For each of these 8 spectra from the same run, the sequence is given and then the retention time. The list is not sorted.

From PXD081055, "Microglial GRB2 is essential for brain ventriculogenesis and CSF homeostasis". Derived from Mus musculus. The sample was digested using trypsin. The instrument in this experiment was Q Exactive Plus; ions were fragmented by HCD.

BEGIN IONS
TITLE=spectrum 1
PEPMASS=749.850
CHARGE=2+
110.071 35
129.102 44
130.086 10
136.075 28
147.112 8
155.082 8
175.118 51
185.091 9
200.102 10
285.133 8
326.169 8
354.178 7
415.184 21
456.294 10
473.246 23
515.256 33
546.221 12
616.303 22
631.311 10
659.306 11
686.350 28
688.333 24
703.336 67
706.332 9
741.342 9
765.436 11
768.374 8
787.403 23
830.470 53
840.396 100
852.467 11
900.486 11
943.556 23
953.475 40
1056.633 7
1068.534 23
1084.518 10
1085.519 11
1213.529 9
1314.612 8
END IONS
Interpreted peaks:
- 175.118: y(1) +R
- 515.256: y(5)
- 616.303: y(6) +T
- 703.336: y(7) +S
- 840.396: y(8) +H
- 953.475: y(9) +L
- 1084.518: y(10) +M
- 1314.612: y(12) +TE
- 706.332: y(13)^2 +P
- 185.091: b(2) +SP
- 415.184: b(4) +TE
- 546.221: b(5) +M
- 659.306: b(6) +L
- 631.311: a(6)
- 741.342: prec-NH3^2
- 110.071: H immonium
- 1085.519: y(10) 13C
First choice: SPTEMLHSTPAGDR
Conf.: confident
Eluted at 40.0 min

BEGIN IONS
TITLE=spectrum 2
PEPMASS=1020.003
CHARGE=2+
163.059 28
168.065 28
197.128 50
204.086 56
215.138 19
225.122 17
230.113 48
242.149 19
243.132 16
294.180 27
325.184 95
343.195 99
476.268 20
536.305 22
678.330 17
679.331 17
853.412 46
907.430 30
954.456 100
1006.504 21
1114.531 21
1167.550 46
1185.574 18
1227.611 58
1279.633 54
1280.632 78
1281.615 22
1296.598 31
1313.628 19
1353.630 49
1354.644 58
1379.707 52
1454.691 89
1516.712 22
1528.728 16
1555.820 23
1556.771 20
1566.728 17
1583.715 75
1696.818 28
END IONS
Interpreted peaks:
- 294.180: y(2) +FK
- 536.305: y(4) +LE
- 853.412: y(7) +GME
- 954.456: y(8) +T
- 1296.598: y(11) +ENV
- 1353.630: y(12) +G
- 1454.691: y(13) +T
- 1583.715: y(14) +E
- 1696.818: y(15) +I
- 215.138: b(2) +LT
- 343.195: b(3) +Q
- 197.128: b(2)-H2O
- 325.184: b(3)-H2O
- 225.122: internal IE-H2O
- 230.113: internal TQ
- 242.149: internal QI
- 243.132: internal IE
- 1354.644: y(12) 13C
First choice: LTQIETGENVTGMELEFK
Conf.: confident
Likely also present: ISTATNAVSSVVSAASDTVEK, 2+, precursor 1019.02. Ions: y(4) 476.268, y(6) 678.330, y(9) 907.430, y(10) 1006.504, y(13) 1279.633
Eluted at 111.5 min

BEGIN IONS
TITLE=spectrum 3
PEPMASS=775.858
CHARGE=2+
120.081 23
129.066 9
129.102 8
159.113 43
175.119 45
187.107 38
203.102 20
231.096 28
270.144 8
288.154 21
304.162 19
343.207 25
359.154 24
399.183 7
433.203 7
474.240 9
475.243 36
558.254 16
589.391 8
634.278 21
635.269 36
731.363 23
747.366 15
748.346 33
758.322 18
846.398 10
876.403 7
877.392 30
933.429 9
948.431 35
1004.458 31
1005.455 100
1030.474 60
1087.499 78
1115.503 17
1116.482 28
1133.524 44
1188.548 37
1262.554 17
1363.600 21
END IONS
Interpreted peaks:
- 175.119: y(1) +R
- 343.207: y(3) +PA
- 731.363: y(7)
- 846.398: y(8) +D
- 933.429: y(9) +S
- 1030.474: y(10) +P
- 1087.499: y(11) +G
- 1188.548: y(12) +T
- 129.066: b(2) +AG
- 270.144: internal TAP
- 120.081: F immonium
First choice: AGSFTGPSDSETAPAR
Conf.: confident
Likely also present: SVTEQGAELSNEER, 2+, precursor 774.86. Ions: b(2) 187.107, b(3) 288.154, y(2) 304.162, y(3) 433.203, y(5) 634.278, y(6) 747.366, y(7) 876.403, y(9) 1004.458
Eluted at 36.0 min

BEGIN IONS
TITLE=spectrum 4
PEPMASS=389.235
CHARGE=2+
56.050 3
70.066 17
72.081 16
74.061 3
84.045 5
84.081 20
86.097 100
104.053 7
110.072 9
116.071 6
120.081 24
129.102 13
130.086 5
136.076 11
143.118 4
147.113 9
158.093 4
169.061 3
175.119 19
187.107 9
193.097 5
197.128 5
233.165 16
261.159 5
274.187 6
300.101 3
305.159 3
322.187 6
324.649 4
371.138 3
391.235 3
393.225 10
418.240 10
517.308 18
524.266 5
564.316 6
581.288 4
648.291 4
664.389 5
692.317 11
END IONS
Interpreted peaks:
- 175.119: y(1) +R
- 274.187: y(2) +V
- 418.240: y(4) +SG
- 517.308: y(5) +V
- 261.159: b(2) +LF
- 158.093: y(1)-NH3
- 233.165: a(2)
- 187.107: internal VS
- 72.081: V immonium
- 86.097: L/I immonium
- 120.081: F immonium
First choice: LFVSGVR
Conf.: confident
Eluted at 55.8 min

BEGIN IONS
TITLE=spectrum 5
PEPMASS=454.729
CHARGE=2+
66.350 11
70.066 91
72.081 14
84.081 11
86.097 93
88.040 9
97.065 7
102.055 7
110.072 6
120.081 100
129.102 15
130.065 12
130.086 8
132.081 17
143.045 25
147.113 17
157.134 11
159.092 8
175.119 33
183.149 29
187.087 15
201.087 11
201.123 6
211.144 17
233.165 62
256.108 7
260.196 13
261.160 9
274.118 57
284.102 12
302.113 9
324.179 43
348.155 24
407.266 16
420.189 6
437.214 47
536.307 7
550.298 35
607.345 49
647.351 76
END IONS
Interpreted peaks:
- 147.113: y(1) +K
- 260.196: y(2) +L
- 407.266: y(3) +F
- 536.307: y(4) +E
- 607.345: y(5) +A
- 302.113: b(2) +DW
- 129.102: y(1)-H2O
- 130.086: y(1)-NH3
- 284.102: b(2)-H2O
- 88.040: a(1)
- 274.118: a(2)
- 348.155: internal AEF
- 84.081: K-NH3 immonium
- 86.097: L/I immonium
- 102.055: E immonium
- 120.081: F immonium
- 159.092: W immonium
First choice: DWAEFLK
Conf.: confident
Eluted at 112.8 min

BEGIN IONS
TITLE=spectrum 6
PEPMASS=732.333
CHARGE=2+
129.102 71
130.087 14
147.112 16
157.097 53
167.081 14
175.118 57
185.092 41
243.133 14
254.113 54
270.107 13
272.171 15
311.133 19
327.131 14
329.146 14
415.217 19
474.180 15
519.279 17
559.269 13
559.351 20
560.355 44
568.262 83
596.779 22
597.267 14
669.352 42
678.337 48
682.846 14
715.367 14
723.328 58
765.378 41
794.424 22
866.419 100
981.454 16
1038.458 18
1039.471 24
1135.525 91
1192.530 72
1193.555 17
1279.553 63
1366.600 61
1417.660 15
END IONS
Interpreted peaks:
- 175.118: y(1) +R
- 678.337: y(6)
- 765.378: y(7) +S
- 866.419: y(8) +T
- 981.454: y(9) +D
- 1038.458: y(10) +G
- 1135.525: y(11) +P
- 568.262: y(11)^2
- 1192.530: y(12) +G
- 596.779: y(12)^2
- 1279.553: y(13) +S
- 1366.600: y(14) +S
- 185.092: b(2) +PS
- 329.146: b(4) +SG
- 559.269: y(11)-H2O^2
- 167.081: b(2)-H2O
- 254.113: b(3)-H2O
- 311.133: b(4)-H2O
- 157.097: a(2)
- 723.328: prec-H2O^2
- 243.133: internal LE
- 270.107: internal PGD
- 327.131: internal GPGD
First choice: PSSGPGDTSSSSLER
Conf.: confident
Eluted at 25.4 min

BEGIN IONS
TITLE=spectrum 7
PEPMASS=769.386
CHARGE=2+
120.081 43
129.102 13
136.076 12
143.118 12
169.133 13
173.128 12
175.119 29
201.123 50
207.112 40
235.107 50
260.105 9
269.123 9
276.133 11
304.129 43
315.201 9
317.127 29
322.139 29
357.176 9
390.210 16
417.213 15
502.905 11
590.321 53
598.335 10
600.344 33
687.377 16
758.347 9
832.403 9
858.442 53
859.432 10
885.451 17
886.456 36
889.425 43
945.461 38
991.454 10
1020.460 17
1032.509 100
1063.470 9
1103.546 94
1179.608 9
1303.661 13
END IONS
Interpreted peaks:
- 175.119: y(1) +R
- 390.210: y(3) +SQ
- 600.344: y(5) +PI
- 687.377: y(6) +S
- 858.442: y(8) +GN
- 1032.509: y(10) +SS
- 1103.546: y(11) +A
- 1303.661: y(13) +SL
- 235.107: b(2) +SF
- 322.139: b(3) +S
- 304.129: b(3)-H2O
- 417.213: b(4)-H2O
- 207.112: a(2)
- 173.128: internal SL-CO
- 201.123: internal SL
- 120.081: F immonium
First choice: SFSLASSGNSPISQR
Conf.: confident
Eluted at 76.2 min

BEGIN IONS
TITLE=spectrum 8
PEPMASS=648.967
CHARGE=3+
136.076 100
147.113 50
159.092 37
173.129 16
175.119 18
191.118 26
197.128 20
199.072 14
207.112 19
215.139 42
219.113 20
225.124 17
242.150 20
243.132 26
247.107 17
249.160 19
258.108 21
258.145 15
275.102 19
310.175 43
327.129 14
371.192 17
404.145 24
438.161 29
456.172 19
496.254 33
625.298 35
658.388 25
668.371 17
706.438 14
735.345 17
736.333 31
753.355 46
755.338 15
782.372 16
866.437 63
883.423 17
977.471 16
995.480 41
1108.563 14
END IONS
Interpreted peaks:
- 147.113: y(1) +K
- 310.175: y(2) +Y
- 496.254: y(3) +W
- 625.298: y(4) +E
- 753.355: y(5) +Q
- 866.437: y(6) +L
- 995.480: y(7) +E
- 1108.563: y(8) +L
- 735.345: y(5)-H2O
- 736.333: y(5)-NH3
- 977.471: y(7)-H2O
- 327.129: b(3)-H2O
- 456.172: b(4)-H2O
- 215.139: internal EL-CO
- 225.124: internal EL-H2O
- 242.150: internal LQ
- 243.132: internal EL
- 258.108: internal QE
- 371.192: internal ELQ
- 136.076: Y immonium
- 159.092: W immonium
First choice: ENTEFSELELQEWYK
Conf.: confident
Eluted at 128.1 min